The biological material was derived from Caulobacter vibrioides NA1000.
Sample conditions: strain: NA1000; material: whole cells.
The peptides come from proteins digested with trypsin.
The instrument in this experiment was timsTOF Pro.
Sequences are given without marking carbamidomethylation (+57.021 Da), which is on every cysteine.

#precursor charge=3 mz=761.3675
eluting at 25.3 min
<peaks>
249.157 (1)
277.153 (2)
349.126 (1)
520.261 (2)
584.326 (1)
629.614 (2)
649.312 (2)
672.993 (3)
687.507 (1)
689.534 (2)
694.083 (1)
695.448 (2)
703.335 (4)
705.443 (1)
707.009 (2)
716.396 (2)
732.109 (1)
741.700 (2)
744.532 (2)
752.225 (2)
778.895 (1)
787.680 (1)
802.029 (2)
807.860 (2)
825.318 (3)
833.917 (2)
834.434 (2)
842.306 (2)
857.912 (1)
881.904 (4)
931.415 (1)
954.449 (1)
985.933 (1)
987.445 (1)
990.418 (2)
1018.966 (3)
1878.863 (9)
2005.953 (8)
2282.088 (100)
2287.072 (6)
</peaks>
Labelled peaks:
m/z 703.335: y12^2
m/z 881.904: y15^2
m/z 2005.953: y17
m/z 707.009: y18^3
m/z 277.153: b2
m/z 649.312: b5
m/z 954.449: b16^2
m/z 1018.966: b17^2
m/z 249.157: a2
m/z 2282.088: parent
Proposed sequence: YLKDELDANGNRQENFEAR [very likely]
Modifications: none
Share of listed intensity explained: 67%
Bond coverage: 7 of 18
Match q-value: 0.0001
Protein: LPS-assembly protein LptD (lptD, A0A0H3CA88)
Position in protein: 709-727